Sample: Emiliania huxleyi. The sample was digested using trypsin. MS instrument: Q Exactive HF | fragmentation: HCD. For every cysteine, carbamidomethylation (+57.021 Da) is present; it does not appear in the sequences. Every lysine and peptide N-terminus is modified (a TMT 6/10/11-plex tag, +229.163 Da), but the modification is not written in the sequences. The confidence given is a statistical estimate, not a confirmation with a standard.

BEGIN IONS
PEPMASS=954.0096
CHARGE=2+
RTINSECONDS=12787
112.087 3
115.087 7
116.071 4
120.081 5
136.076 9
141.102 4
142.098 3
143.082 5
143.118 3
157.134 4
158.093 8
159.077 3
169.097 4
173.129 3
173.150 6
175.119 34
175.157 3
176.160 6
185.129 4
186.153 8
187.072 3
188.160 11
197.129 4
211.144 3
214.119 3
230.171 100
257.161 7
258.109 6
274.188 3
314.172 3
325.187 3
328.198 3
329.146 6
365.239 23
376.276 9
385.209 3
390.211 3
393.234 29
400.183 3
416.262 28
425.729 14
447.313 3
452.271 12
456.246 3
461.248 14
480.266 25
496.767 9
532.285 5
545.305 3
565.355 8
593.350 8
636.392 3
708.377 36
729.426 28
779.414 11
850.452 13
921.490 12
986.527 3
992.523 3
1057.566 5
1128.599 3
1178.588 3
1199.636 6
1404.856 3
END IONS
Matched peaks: y(1) +R = 175.12, y(2) +V = 274.19, y(4) +AA = 416.26, y(5) +E = 545.31, y(7) +AI = 729.43, y(10) +AAD = 986.53, y(11) +A = 1057.57, y(12) +A = 1128.60, y(13) +A = 1199.64, b(1) +Y = 393.23, b(2) +S = 480.27, b(3) +L = 593.35, b(4) +D = 708.38, b(5) +A = 779.41, b(6) +A = 850.45, b(7) +A = 921.49, b(8) +A = 992.52, b(10) +AD = 1178.59, y(1)-NH3 = 158.09, y(2)-NH3 = 257.16, y(3)-NH3 = 328.20, a(1) = 365.24, a(2) = 452.27, a(3) = 565.36, AA-CO internal = 115.09, AA internal = 143.08, AI-CO internal = 157.13, DA-CO internal = 159.08, AI internal = 185.13, DA internal = 187.07, AAA internal = 214.12, DAA internal = 258.11, AIE internal = 314.17, DAAA internal = 329.15, AIEA internal = 385.21, imm. R-NH3 = 112.09, imm. Y = 136.08, whole tag = 230.17
Proposed peptide: YSLDAAAAADAIEAAVR 99%
Modifications: only the fixed ones
Monoisotopic mass: 1905.9999 Da
Explained intensity: 77%
Bonds covered: 13 of 16
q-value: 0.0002
Order taken from the database: A9-D10, A11-I12